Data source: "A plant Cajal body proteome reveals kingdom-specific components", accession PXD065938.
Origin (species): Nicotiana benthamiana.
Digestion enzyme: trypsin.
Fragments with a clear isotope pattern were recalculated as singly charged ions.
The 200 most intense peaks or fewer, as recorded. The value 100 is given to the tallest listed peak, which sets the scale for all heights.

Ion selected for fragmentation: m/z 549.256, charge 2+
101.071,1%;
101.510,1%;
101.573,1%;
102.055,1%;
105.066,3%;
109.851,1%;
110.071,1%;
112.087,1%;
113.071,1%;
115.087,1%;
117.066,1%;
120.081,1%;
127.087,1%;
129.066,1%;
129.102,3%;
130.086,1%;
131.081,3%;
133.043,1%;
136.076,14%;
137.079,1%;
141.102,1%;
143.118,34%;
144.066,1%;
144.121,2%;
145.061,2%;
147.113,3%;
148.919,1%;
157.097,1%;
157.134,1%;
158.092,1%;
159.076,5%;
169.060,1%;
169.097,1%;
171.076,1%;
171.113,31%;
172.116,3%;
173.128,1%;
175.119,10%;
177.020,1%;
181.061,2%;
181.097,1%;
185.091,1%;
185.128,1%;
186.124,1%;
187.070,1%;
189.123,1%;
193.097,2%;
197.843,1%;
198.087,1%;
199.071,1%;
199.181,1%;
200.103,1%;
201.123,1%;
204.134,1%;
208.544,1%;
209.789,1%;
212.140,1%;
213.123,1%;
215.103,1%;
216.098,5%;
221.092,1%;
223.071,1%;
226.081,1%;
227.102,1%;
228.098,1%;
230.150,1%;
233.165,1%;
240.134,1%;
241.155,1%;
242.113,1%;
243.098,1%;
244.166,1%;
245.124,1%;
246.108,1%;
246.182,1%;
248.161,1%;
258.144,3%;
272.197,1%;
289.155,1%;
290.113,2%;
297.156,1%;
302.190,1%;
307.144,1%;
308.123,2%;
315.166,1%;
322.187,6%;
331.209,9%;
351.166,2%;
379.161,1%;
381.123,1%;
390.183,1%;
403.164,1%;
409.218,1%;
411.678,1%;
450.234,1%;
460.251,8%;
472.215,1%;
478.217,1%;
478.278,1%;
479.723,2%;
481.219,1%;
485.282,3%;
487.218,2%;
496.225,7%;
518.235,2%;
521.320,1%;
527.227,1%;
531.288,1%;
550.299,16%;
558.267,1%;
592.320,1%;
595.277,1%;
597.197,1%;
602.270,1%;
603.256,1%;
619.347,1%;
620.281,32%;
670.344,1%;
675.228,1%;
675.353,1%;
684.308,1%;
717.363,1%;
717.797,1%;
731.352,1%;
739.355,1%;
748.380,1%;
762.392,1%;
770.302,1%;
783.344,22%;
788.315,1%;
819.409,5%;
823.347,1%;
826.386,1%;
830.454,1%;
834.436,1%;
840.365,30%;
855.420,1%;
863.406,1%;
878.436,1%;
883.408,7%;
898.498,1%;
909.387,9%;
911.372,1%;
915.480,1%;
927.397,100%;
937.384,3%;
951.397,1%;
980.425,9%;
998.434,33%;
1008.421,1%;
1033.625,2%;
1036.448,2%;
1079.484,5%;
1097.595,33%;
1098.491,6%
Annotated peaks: 175.119 y1 +R; 331.209 y3 +GV; 460.251 y4 +E; 620.281 y5 +C[Carbamidomethyl]; 783.344 y6 +Y; 840.365 y7 +G; 927.397 y8 +S; 998.434 y9 +A; 171.113 b2 +VA; 258.144 b3 +S; 315.166 b4 +G; 158.092 y1-NH3; 602.270 y5-H2O; 603.256 y5-NH3; 823.347 y7-NH3; 411.678 y7-H2O 2+; 909.387 y8-H2O; 980.425 y9-H2O; 240.134 b3-H2O; 297.156 b4-H2O; 143.118 a2; 230.150 a3; 117.066 internal-SG-CO; 129.102 internal-GV-CO; 131.081 internal-AS-CO; 145.061 internal-SG; 157.097 internal-GV; 159.076 internal-AS; 169.060 internal-EG-H2O; 187.070 internal-EG; 193.097 internal-GY-CO; 198.087 internal-ASG-H2O; 216.098 internal-ASG; 221.092 internal-GY; 290.113 internal-SGY-H2O; 308.123 internal-SGY; 379.161 internal-ASGY; 381.123 internal-GYC[Carbamidomethyl]; 102.055 immonium E; 112.087 immonium R-NH3; 133.043 immonium C(cam); 136.076 immonium Y; 137.079 immonium Y iso1; 144.121 a2 iso1; 172.116 b2 iso1
Peptide call: VASGYC[Carbamidomethyl]EGVR
Confidence: 99%
Elemental formula: C45H72N14O16S; Calculated monoisotopic mass: 1096.4971 Da; Explained intensity: 70%; Bond coverage: 8 of 9; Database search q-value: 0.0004